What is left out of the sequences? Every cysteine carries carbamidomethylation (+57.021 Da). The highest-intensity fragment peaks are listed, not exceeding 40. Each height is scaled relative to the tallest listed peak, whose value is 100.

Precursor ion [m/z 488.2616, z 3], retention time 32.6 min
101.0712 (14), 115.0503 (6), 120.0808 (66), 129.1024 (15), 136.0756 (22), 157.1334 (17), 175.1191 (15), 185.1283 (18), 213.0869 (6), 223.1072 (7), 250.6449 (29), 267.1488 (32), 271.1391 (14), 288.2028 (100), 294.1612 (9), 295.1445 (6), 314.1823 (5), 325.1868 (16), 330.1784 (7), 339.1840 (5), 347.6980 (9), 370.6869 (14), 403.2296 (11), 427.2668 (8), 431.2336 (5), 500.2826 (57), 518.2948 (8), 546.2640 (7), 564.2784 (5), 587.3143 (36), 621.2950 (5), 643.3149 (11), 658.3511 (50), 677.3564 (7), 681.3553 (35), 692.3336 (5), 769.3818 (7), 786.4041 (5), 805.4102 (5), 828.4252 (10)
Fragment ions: y1 (175.1191) | y2 (288.2028) | y3 (403.2296) | y4 (500.2826) | y4²⁺ (250.6449) | y5 (587.3143) | y5²⁺ (294.1612) | y6 (658.3511) | y7 (786.4041) | b2 (185.1283) | b3 (427.2668) | b5 (677.3564) | b5²⁺ (339.1840) | y7-NH3 (769.3818) | b5-H2O²⁺ (330.1784) | a2 (157.1334) | int PD (213.0869) | int AK[GG] (314.1823) | int AK[GG]SY (564.2784) | int K[GG]SYQ (621.2950) | Imm-Q (101.0712) | Imm-Y (136.0756)
Proposed peptide: IAK[GG]SYQASPDLR
Confidence: 99%
Not ruled out: nothing close
Modifications: a diglycine remnant of ubiquitin on K3
Explained intensity: 62%
Bond coverage: 9 of 11
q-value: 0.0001
Neutral mass: 1461.763 Da
Stretches of unproven order: I1-A2, S4-Y5

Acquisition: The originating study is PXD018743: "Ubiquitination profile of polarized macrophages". Organism: Mus musculus. The sample: material: macrophages; treatment: vehicle (PBS); extract: K-ε-GG ubiquitin remnant peptide enrichment. Digestion: trypsin. Fragmentation was carried out by HCD, with Q Exactive as the instrument.